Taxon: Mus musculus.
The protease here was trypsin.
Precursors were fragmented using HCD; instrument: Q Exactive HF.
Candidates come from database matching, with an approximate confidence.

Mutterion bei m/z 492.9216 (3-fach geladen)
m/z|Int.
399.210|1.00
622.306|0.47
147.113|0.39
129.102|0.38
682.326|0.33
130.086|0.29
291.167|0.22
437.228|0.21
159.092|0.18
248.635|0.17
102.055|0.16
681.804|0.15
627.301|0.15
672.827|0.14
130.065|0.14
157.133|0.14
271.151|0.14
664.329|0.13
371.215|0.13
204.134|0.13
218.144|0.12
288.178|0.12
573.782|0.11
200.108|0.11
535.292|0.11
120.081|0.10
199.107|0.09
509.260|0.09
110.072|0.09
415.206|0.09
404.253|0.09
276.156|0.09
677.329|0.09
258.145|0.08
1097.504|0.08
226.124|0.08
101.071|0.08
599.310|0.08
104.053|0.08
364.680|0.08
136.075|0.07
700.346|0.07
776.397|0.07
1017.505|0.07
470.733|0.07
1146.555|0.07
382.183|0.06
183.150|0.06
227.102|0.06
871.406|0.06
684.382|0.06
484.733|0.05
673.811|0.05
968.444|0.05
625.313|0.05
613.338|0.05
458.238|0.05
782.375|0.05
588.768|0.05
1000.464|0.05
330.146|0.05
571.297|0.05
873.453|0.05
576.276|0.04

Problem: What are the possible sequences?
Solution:
1. INRTQAEEMLSGK (0.99)

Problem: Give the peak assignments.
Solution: {"101.071": "imm(Q)", "102.055": "imm(E)", "104.053": "imm(M)", "129.102": "y1-H2O", "130.086": "y1-NH3", "147.113": "y1", "204.134": "y2", "258.145": "int LSG", "291.167": "y3", "404.253": "y4", "535.292": "y5", "613.338": "b5", "625.313": "y11++", "664.329": "y6", "673.811": "y12-NH3++", "682.326": "y12++", "684.382": "b6"}
Probably co-isolated: RNQPMTPEAVRDNWEK/4 at m/z 493.49, with b2 271.151, y2 276.156, b3 399.210, y4 576.276, b5 627.301, y8 1017.505, y9 1146.555